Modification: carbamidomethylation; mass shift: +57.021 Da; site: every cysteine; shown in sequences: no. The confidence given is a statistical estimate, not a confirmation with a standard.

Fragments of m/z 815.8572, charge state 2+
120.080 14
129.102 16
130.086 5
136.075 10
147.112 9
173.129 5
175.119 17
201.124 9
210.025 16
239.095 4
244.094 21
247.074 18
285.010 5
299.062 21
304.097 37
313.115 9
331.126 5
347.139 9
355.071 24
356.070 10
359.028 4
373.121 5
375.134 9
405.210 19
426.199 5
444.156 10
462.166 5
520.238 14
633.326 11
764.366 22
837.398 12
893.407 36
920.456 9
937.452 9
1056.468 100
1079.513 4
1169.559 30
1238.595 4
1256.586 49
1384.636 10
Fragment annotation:
136.08	imm Y
173.13	int SI-CO
175.12	y1
201.12	int SI
244.09	int DGA
247.07	b2
304.10	b3
331.13	int DGAS
347.14	a4
375.13	b4
405.21	y3
444.16	b5-H2O
462.17	b5
520.24	y4
633.33	y5
764.37	y6
893.41	y7
1056.47	y8
1169.56	y9
1256.59	y10
1384.64	y12
Rank 1: MDGASIYEMLDTER
Reliability: secure
Mods: none; Formula: C67H107N17O26S2; Precursor error: -1.0 ppm; Bonds covered: 11 of 13; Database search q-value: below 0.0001; Precursor neutral mass: 1629.700 Da; Residues the ladder does not order: M1-D2, T12-E13

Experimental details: The proteins were cleaved with trypsin. Instrument: Q Exactive.